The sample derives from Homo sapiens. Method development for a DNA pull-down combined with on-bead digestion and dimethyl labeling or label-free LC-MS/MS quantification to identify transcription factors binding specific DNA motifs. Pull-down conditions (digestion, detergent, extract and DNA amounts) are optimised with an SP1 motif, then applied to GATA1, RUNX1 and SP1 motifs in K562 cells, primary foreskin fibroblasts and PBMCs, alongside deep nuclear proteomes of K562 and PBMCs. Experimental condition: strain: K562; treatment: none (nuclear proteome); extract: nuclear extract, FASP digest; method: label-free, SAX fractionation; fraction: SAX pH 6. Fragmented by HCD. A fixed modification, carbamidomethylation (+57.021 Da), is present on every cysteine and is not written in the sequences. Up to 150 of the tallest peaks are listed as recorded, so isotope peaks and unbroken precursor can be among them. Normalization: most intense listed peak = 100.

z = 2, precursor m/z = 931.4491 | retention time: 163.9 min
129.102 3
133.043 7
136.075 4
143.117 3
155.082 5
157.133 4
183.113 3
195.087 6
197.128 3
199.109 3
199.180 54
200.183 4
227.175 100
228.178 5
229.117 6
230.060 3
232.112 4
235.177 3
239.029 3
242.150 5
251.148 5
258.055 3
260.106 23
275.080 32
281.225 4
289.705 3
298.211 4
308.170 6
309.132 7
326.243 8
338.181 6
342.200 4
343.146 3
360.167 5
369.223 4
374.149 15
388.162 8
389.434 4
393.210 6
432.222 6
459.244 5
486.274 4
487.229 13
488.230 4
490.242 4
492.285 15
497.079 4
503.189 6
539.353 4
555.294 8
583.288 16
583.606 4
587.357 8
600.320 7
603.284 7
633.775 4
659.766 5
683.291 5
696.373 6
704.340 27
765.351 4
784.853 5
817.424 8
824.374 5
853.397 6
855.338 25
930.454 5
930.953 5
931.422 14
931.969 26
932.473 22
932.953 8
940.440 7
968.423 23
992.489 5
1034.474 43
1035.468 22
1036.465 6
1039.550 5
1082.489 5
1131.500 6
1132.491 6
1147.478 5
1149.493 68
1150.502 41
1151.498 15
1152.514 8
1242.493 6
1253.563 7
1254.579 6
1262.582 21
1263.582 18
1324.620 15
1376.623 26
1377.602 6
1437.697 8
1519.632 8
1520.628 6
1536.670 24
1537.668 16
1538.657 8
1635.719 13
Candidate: LLVCNIDGCLTNGHIY - confident, 99%
Backbone bonds with an ion: 10 of 15
Protein: N-acylneuraminate cytidylyltransferase (CMAS, Q8NFW8)
Location: 277-292
Protein's organism: Homo sapiens
Precursor neutral mass: 1860.884 Da
Ion assignments:
Imm-C(cam): 133.04
Imm-Y: 136.08
internal GH: 195.09
a2+: 199.18
a2+ iso1: 200.18
b2+: 227.18
b2+ iso1: 228.18
internal ID: 229.12
internal VC-CO: 232.11
internal HI: 251.15
internal VC: 260.11
internal CN: 275.08
internal GHI: 308.17
internal NGH: 309.13
b3+: 326.24
internal VCN: 374.15
internal CNI: 388.16
y3+: 432.22
b4+: 486.27
internal LVCN: 487.23
internal LVCN iso1: 488.23
internal CNID: 503.19
b5-NH3+: 583.29
b5+: 600.32
y5+: 603.28
b6-NH3+: 696.37
y6+: 704.34
y7+: 817.42
y9+: 1034.47
y9+ iso1: 1035.47
y9+ iso2: 1036.47
y10-H2O+: 1131.50
y10+: 1149.49
y10+ iso1: 1150.50
y10+ iso2: 1151.50
y11+: 1262.58
y11+ iso1: 1263.58
y12+: 1376.62
y13-NH3+: 1519.63
y13-NH3+ iso1: 1520.63
y13+: 1536.67
y13+ iso1: 1537.67
y14+: 1635.72